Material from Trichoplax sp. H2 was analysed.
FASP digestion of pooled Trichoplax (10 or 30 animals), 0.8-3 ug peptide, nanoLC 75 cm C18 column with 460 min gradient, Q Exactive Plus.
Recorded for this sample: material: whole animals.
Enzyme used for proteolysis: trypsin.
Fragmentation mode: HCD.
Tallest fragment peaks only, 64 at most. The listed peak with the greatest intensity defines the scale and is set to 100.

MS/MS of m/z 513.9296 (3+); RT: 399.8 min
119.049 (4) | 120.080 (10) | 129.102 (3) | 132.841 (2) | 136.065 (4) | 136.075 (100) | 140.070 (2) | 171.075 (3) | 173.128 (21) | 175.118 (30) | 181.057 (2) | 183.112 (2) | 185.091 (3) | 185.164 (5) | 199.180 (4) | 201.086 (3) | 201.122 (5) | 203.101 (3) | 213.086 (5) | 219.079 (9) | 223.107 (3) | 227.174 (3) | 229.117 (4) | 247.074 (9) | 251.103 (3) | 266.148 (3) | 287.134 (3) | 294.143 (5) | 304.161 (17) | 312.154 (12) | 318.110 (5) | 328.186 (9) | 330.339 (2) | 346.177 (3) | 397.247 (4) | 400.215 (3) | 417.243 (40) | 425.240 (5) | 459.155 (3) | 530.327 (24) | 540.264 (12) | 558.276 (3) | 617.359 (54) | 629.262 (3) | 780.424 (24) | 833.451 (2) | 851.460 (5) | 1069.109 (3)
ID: ETVIDMAYSLIER
Match probability: 99%
PTMs: none; Calculated monoisotopic mass: 1538.7650 Da; Precursor mass error: +1.2 ppm; Share of listed intensity explained: 86%; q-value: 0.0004
What each peak is:
175.12: y1
304.16: y2
417.24: y3
530.33: y4
617.36: y5
780.42: y6
851.46: y7
558.28: b5
287.13: y2-NH3
400.22: y3-NH3
833.45: y7-H2O
213.09: b2-H2O
312.15: b3-H2O
425.24: b4-H2O
540.26: b5-H2O
203.10: a2
173.13: int. TV-CO
183.11: int. TV-H2O
199.18: int. LI-CO
201.12: int. TV
219.08: int. DM-CO
223.11: int. YS-CO
227.17: int. LI
229.12: int. ID
247.07: int. DM
251.10: int. YS
318.11: int. DMA
328.19: int. VID
136.08: imm Y